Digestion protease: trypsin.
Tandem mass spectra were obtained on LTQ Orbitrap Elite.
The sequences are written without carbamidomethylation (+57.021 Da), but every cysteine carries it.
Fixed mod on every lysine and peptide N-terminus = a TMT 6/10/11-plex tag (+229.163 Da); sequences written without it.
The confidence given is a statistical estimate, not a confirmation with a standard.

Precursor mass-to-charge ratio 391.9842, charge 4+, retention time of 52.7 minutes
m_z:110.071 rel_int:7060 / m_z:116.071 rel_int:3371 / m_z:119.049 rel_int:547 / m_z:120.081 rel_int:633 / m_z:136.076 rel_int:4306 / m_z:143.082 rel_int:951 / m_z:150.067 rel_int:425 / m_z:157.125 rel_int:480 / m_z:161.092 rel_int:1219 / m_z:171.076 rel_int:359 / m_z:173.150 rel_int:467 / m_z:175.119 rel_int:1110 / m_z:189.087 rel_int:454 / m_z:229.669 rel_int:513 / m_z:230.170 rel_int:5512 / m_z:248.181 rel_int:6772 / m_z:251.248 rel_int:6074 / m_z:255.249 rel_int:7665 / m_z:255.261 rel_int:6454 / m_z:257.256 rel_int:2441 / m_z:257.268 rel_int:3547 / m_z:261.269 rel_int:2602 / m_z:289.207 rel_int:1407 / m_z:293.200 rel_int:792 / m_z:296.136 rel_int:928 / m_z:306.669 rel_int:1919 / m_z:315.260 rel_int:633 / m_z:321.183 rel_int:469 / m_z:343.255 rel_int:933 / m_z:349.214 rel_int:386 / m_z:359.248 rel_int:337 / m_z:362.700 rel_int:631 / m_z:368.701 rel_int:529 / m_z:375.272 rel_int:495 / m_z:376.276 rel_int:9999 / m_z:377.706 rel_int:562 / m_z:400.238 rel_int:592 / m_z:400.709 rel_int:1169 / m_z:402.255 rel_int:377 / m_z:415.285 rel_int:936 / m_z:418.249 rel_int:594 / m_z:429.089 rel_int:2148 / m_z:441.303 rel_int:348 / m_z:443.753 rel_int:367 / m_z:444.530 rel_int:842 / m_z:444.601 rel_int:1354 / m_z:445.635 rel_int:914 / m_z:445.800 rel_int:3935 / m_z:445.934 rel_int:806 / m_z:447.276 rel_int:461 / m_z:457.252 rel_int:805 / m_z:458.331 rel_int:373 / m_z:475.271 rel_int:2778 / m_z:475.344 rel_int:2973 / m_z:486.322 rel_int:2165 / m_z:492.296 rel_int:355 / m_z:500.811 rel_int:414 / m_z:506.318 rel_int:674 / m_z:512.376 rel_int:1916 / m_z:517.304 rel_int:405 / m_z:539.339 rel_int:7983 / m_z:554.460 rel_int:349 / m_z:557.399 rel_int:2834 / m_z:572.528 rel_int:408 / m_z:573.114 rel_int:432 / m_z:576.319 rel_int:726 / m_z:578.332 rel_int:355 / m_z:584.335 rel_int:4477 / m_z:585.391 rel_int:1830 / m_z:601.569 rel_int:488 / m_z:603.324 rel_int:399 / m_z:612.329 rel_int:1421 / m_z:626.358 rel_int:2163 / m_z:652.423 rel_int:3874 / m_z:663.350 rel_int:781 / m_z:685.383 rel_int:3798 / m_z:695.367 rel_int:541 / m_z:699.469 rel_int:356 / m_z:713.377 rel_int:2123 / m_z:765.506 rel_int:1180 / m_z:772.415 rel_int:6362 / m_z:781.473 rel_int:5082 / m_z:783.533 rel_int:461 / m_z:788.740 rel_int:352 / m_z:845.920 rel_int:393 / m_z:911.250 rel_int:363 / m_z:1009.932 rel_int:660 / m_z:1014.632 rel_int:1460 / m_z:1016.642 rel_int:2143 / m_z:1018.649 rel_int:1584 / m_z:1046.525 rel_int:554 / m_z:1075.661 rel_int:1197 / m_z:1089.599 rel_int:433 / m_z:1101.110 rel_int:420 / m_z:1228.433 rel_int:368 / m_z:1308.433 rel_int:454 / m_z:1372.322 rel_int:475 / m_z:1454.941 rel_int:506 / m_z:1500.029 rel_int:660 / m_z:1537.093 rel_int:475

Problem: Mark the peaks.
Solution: 376.276 y1 | 539.339 y2 | 652.423 y3 | 765.506 y4 | 418.249 b2 | 663.350 b5 | 400.709 b6²⁺ | 457.252 b7²⁺ | 359.248 y1-NH3 | 400.238 b2-H2O | 289.207 a1 | 296.136 TGH internal | 110.071 Imm-H | 136.076 Imm-Y | 230.170 tag ion

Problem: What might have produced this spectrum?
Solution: {"STSTGHLIYK": "99%"}